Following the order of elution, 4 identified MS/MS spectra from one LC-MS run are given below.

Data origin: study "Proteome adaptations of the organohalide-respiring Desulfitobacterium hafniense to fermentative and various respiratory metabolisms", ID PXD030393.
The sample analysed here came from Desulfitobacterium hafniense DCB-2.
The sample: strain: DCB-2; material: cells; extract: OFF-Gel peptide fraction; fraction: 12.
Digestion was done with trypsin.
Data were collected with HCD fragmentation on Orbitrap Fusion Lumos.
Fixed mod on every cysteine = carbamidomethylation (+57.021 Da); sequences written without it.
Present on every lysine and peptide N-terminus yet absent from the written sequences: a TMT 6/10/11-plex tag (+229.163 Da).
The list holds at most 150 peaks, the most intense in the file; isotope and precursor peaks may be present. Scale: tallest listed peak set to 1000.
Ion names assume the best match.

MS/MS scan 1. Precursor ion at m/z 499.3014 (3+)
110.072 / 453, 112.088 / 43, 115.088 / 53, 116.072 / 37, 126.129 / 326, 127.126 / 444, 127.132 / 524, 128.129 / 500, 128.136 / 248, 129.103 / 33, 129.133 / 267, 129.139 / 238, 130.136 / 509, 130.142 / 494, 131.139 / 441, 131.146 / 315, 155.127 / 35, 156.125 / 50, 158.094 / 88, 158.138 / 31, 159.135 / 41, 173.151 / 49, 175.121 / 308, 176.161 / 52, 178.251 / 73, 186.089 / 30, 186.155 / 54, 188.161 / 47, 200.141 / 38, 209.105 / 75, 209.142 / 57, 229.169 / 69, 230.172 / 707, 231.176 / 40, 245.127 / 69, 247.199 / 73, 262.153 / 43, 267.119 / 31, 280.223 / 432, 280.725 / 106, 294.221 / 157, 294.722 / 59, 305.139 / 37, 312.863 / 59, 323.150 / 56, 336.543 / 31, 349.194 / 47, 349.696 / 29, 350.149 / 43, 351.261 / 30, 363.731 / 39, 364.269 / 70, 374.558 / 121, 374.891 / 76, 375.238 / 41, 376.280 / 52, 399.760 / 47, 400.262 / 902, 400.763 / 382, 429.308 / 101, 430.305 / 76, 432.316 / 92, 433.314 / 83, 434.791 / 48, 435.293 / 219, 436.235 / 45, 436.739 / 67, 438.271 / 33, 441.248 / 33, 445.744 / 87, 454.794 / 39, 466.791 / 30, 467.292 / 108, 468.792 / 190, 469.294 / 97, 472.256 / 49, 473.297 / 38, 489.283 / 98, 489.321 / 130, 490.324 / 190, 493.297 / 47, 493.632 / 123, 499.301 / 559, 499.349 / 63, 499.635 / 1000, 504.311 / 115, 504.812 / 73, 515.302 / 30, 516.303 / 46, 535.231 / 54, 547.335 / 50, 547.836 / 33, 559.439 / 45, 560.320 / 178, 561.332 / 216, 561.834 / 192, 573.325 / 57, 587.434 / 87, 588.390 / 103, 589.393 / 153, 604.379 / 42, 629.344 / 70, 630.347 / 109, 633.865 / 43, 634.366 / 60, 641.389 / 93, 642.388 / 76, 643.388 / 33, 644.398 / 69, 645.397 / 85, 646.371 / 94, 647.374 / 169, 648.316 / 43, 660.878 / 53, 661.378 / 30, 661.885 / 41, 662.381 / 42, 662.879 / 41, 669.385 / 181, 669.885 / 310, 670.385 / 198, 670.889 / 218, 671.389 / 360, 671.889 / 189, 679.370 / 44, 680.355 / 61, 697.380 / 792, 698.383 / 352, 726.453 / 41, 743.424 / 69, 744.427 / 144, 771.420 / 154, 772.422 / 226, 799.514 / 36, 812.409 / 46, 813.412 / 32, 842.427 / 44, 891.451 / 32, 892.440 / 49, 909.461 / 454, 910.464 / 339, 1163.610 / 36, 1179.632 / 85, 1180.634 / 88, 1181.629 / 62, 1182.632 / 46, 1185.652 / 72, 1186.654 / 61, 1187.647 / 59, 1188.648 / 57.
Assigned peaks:
y1 +R 175.12
y2 +S 262.15
y3 +I 375.24
y4 +N 489.28
y5 +A 560.32
y6 +H 697.38
y6++ 349.19
y7 +D 812.41
y8 +P 909.46
b1 +K 587.43
b1++ 294.22
b3 +PD 799.51
b3++ 400.26
b4++ +H 468.79
b5++ +A 504.31
b6++ +N 561.33
y1-NH3 158.09
y2-NH3 245.13
y4-NH3 472.26
y6-H2O 679.37
y6-NH3 680.36
y8-H2O 891.45
y8-NH3 892.44
a1 559.44
precursor-H2O+++ 493.30
precursor+++ 499.30
int(HAN) 323.15
int(PDH) 350.15
int(HANI) 436.24
int(PDHAN) 535.23
int(PDHANI) 648.32
imm(H) 110.07
imm(R-NH3) 112.09
cleaved tag 230.17
reporter ion 126.13
reporter ion 127.13
reporter ion 127.13
reporter ion 128.13
reporter ion 128.14
reporter ion 129.13
reporter ion 129.14
reporter ion 130.14
reporter ion 130.14
reporter ion 131.14
reporter ion 131.15
cleaved tag isotope 231.18
b1++ isotope 294.72
y6++ isotope 349.70
b3++ isotope 400.76
b4++ isotope 469.29
precursor+++ isotope 499.64
b5++ isotope 504.81
b6++ isotope 561.83
y6 isotope 698.38
y7 isotope 813.41
y8 isotope 910.46
Top candidate: KPDHANISR - almost certain
Chemical formula: C59[13C]8H112N18[15N]2O18
Intensity explained: 62%
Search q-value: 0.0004
Observed mass: 1494.882 Da

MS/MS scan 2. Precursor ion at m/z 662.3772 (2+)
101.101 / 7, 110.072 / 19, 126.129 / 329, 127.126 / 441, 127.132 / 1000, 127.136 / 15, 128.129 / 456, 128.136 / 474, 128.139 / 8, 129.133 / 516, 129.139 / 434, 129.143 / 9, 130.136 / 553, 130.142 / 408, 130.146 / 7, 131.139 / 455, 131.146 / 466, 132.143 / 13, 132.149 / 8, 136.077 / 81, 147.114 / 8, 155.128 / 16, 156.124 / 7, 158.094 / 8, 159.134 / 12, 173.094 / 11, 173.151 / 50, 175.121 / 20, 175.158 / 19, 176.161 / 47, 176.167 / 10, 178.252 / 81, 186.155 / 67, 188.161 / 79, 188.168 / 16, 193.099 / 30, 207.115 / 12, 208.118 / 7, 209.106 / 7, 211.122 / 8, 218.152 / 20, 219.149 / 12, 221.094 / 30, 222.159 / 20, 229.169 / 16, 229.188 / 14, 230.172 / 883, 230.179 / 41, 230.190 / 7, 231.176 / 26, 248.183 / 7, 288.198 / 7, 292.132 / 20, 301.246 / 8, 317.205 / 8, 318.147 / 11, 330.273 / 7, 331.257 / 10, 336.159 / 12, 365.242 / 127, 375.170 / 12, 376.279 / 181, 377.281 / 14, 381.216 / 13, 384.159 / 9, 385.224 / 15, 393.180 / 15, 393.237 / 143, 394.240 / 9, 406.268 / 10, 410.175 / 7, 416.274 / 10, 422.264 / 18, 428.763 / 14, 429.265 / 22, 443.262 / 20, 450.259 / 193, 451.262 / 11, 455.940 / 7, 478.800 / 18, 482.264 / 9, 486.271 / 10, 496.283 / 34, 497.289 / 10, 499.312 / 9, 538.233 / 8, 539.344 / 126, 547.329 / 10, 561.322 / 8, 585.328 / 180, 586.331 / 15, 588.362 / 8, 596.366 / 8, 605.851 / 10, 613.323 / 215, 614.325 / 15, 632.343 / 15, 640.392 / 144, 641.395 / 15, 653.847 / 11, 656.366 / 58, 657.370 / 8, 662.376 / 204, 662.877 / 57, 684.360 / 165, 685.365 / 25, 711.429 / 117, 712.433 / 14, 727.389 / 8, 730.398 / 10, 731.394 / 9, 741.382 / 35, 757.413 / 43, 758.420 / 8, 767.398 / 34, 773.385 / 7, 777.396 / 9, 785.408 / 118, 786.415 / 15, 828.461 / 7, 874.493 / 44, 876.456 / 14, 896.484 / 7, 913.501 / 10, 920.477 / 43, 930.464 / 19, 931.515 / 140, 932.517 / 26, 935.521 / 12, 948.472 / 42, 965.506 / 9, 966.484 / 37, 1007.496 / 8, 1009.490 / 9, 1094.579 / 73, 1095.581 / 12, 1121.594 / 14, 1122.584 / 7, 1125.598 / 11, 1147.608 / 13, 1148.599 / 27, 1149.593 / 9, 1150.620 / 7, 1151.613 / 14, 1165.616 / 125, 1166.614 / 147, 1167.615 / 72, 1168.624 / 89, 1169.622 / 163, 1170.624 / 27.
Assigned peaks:
y1 +K 376.28
y2 +Y 539.34
y3 +T 640.39
y4 +A 711.43
y5 +Y 874.49
y6 +G 931.52
b1 +Y 393.24
b2 +G 450.26
b3 +Y 613.32
b4 +A 684.36
b5 +T 785.41
b6 +Y 948.47
y6-H2O 913.50
b5-H2O 767.40
b6-H2O 930.46
a1 365.24
a2 422.26
a3 585.33
a4 656.37
a5 757.41
a6 920.48
precursor++ 662.38
int(AT) 173.09
int(GY-CO) 193.10
int(GY) 221.09
int(GYA) 292.13
int(YAT-H2O) 318.15
int(YAT) 336.16
int(GYAT) 393.18
imm(Y) 136.08
cleaved tag 230.17
reporter ion 126.13
reporter ion 127.13
reporter ion 127.13
reporter ion 127.14
reporter ion 128.13
reporter ion 128.14
reporter ion 128.14
reporter ion 129.13
reporter ion 129.14
reporter ion 129.14
reporter ion 130.14
reporter ion 130.14
reporter ion 130.15
reporter ion 131.14
reporter ion 131.15
reporter ion isotope 132.14
reporter ion isotope 132.15
cleaved tag isotope 231.18
y1 isotope 377.28
b1 isotope 394.24
b2 isotope 451.26
a3 isotope 586.33
b3 isotope 614.33
y3 isotope 641.40
a4 isotope 657.37
precursor++ isotope 662.88
b4 isotope 685.37
y4 isotope 712.43
a5 isotope 758.42
b5 isotope 786.42
y6 isotope 932.52
Top candidate: YGYATYK - almost certain
Chemical formula: C58[13C]8H96N10[15N]2O16
Intensity explained: 83%
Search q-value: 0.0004
Observed mass: 1322.740 Da

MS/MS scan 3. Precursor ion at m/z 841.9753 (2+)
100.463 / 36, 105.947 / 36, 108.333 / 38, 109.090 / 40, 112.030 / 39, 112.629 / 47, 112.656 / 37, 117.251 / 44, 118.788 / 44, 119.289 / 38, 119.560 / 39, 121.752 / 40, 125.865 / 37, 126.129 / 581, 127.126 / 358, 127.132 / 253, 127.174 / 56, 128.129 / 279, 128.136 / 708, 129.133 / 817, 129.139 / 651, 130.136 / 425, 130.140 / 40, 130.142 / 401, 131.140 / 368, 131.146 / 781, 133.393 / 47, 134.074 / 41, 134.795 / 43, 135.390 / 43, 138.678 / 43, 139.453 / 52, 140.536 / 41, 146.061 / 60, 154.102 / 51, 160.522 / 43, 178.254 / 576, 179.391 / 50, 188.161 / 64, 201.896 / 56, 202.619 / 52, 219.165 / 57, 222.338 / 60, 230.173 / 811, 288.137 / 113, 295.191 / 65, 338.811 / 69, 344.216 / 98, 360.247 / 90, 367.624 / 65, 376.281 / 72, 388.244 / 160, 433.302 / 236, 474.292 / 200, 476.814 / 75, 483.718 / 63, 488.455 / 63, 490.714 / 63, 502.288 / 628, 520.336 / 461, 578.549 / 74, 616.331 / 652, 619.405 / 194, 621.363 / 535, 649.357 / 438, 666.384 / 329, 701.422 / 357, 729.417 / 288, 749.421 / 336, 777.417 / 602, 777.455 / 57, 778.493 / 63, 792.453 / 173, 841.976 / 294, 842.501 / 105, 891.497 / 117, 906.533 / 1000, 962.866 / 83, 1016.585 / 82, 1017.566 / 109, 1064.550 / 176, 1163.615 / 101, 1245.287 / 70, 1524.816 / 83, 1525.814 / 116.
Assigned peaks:
y1 +K 376.28
y2 +G 433.30
y3 +S 520.34
y4 +V 619.41
y6 +PW(+3.99) 906.53
b2 +GT 388.24
b3 +N 502.29
b4 +F 649.36
b5 +Q 777.42
b7 +PW(+3.99) 1064.55
b8 +V 1163.62
y5-NH3 792.45
y7-H2O 1016.59
y7-NH3 1017.57
a2 360.25
a3 474.29
a4 621.36
a5 749.42
precursor++ 841.98
int(PW(+3.99)) 288.14
cleaved tag 230.17
reporter ion 126.13
reporter ion 127.13
reporter ion 127.13
reporter ion 128.13
reporter ion 128.14
reporter ion 129.13
reporter ion 129.14
reporter ion 130.14
reporter ion 130.14
reporter ion 130.14
reporter ion 131.14
reporter ion 131.15
Top candidate: GTNFQPW(+3.99)VSGK - highly likely
Chemical formula: C71[13C]8H121N17[15N]2O21
Intensity explained: 72%
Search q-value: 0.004
Observed mass: 1681.936 Da

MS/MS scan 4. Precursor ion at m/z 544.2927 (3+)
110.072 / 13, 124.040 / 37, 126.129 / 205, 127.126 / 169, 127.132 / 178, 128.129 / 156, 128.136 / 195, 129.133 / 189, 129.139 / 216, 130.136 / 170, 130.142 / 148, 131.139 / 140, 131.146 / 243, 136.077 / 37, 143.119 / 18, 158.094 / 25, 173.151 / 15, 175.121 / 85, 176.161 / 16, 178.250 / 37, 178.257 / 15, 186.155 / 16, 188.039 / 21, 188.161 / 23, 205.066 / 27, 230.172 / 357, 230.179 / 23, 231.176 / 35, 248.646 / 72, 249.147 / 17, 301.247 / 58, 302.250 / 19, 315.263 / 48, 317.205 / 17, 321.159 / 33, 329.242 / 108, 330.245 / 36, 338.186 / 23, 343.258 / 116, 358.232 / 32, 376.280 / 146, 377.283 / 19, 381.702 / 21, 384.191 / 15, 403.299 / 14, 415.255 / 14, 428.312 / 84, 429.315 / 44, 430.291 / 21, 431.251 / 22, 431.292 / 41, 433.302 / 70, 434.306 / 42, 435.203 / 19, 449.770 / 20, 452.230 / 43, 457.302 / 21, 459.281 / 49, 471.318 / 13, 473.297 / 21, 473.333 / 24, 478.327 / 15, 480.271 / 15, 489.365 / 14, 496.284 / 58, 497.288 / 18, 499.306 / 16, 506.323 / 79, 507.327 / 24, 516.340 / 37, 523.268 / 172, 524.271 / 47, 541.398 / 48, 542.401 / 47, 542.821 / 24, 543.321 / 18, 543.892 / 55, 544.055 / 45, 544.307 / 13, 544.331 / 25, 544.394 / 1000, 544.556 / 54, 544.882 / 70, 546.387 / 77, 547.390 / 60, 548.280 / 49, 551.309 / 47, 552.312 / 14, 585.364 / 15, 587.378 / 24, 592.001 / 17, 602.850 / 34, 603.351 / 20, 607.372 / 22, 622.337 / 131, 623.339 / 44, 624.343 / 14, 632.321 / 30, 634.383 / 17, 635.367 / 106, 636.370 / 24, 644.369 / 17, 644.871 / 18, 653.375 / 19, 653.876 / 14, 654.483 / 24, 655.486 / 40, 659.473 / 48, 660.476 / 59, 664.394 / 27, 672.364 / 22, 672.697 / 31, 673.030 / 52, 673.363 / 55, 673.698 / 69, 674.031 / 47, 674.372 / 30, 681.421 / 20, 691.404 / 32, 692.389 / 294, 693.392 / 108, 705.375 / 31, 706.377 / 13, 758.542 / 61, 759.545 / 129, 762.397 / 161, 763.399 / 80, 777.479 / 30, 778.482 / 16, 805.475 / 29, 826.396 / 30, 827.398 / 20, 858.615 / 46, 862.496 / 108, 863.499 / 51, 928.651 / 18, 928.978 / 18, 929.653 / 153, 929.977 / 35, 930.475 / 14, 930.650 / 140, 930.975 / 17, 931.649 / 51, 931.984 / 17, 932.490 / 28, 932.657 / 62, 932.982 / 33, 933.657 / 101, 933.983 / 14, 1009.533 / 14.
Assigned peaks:
y1 +R 175.12
y2 +Y 338.19
y3 +N 452.23
y4 +A 523.27
y5 +V 622.34
y7 +GM(+15.99) 826.40
b1 +L 343.26
b2 +Y 506.32
b3 +Q(+0.98) 635.37
b4 +G 692.39
b5 +I 805.48
b6 +G 862.50
b7 +M(+15.99) 1009.53
y1-NH3 158.09
y2-NH3 321.16
y3-NH3 435.20
y6-CH4SO 705.38
y7-CH4SO 762.40
a1 315.26
a2 478.33
a3 607.37
a4 664.39
a5 777.48
imm(Y) 136.08
cleaved tag 230.17
reporter ion 126.13
reporter ion 127.13
reporter ion 127.13
reporter ion 128.13
reporter ion 128.14
reporter ion 129.13
reporter ion 129.14
reporter ion 130.14
reporter ion 130.14
reporter ion 131.14
reporter ion 131.15
cleaved tag isotope 231.18
b2 isotope 507.33
y4 isotope 524.27
y5 isotope 623.34
y5 2nd isotope 624.34
b3 isotope 636.37
b4 isotope 693.39
y6-CH4SO isotope 706.38
y7-CH4SO isotope 763.40
a5 isotope 778.48
y7 isotope 827.40
b6 isotope 863.50
Top candidate: LYQ(+0.98)GIGM(+15.99)VANYR - almost certain
Chemical formula: C70[13C]4H116N17[15N]O21S
Intensity explained: 48%
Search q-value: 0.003
Observed mass: 1629.856 Da